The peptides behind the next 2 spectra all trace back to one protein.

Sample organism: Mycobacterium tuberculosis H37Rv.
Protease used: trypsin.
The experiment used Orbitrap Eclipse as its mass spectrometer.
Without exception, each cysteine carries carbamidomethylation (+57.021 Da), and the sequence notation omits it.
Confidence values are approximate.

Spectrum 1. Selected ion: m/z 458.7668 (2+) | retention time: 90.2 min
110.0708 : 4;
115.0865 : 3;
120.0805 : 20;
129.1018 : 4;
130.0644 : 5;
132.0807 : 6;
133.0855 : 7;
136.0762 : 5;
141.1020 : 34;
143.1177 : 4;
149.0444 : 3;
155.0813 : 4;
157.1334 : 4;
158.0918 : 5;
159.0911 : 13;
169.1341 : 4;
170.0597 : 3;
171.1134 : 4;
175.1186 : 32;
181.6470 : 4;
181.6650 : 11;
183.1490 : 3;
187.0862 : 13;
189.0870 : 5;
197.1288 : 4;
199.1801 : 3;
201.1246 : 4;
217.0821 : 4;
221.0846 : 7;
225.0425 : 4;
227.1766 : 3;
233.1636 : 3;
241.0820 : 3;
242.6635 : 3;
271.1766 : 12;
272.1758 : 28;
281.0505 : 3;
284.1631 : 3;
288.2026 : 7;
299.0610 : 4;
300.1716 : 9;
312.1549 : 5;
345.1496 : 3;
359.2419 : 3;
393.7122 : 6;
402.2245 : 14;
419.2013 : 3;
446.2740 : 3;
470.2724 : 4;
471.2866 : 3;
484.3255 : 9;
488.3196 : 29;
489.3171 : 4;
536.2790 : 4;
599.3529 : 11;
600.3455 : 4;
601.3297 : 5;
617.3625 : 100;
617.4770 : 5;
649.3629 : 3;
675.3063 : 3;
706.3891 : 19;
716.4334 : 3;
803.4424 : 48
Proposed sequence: LWESLLR, high, 98%
What each peak is:
y1-NH3: 158.0918
Imm-W: 159.0911
y1: 175.1186
internal ES-CO: 189.0870
internal LL-CO: 199.1801
internal SL: 201.1246
internal ES: 217.0821
internal LL: 227.1766
y2-NH3: 271.1766
a2: 272.1758
y2: 288.2026
b2: 300.1716
y6-NH3^2: 393.7122
y6^2: 402.2245
y4: 488.3196
y5-H2O: 599.3529
y5: 617.3625
y6: 803.4424

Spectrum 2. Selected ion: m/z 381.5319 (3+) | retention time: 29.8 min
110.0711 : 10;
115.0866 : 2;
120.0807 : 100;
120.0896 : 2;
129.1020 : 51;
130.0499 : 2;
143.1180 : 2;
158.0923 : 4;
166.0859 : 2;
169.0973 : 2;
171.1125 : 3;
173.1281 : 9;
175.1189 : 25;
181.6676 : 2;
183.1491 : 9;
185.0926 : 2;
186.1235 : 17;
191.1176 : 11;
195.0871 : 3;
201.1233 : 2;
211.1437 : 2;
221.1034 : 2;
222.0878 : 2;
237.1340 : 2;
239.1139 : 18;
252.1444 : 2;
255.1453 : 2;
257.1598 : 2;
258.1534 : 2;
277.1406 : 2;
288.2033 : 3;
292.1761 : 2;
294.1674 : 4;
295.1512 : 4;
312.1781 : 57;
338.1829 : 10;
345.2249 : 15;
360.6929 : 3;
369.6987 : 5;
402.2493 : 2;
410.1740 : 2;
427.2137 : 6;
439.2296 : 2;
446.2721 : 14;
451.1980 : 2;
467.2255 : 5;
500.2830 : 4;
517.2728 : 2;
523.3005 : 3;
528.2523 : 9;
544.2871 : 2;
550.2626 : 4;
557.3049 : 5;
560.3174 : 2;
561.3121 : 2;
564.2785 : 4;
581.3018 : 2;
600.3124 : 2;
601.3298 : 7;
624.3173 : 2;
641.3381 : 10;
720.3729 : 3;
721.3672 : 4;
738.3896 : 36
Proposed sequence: THVETETGIR, high, 99%
What each peak is:
Imm-H: 110.0711
y1-NH3: 158.0923
y1: 175.1189
b2-H2O: 221.1034
b2: 239.1139
y2: 288.2033
b3: 338.1829
y3: 345.2249
a4: 439.2296
y4: 446.2721
b4: 467.2255
b5-H2O: 550.2626
y5-H2O: 557.3049

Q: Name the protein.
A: Probable multifunctional mycocerosic acid synthase membrane-associated Mas (mas, I6Y231).